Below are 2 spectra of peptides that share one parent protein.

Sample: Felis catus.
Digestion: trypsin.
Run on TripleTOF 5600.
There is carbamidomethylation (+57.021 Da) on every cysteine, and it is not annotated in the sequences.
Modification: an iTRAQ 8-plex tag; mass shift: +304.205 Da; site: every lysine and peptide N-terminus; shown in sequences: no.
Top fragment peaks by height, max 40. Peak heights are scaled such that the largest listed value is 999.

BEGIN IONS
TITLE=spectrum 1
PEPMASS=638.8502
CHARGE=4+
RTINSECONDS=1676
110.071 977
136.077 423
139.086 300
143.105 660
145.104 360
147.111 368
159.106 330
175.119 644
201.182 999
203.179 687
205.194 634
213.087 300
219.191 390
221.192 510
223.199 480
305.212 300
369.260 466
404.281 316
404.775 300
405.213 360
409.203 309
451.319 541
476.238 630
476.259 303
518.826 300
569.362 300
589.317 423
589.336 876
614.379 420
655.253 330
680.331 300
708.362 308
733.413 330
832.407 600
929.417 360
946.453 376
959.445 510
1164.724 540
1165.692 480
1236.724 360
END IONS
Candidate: KATQQAEQLNNELATER (confidence 99%)
Labelled peaks: 175.119 -> y(1), 305.212 -> whole tag, 369.260 -> b(1)++, 404.775 -> b(2)++, 405.213 -> y(3), 476.238 -> y(4), 589.336 -> y(5), 832.407 -> y(7), 929.417 -> y(8)-NH3, 946.453 -> y(8), 1165.692 -> b(5), 1236.724 -> b(6)

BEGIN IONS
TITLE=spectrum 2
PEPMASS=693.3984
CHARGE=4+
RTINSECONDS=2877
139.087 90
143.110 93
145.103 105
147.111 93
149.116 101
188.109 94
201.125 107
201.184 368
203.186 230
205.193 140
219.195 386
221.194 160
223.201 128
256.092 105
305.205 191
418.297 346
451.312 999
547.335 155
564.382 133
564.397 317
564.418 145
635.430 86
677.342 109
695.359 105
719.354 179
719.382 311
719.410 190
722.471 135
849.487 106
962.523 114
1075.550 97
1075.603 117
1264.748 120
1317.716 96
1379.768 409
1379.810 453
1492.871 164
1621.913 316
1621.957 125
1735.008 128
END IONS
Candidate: LEGDLKDLELQADSAIK (confidence 99%)
Labelled peaks: 418.297 -> b(1), 451.312 -> y(1), 547.335 -> b(2), 564.397 -> y(2), 635.430 -> y(3), 719.382 -> b(4), 722.471 -> y(4), 1075.603 -> y(14)-NH3++, 1264.748 -> b(6), 1379.810 -> b(7), 1492.871 -> b(8), 1621.913 -> b(9), 1735.008 -> b(10)

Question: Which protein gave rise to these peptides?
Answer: Myosin heavy chain 11 (MYH11, A0ABI7XLU1).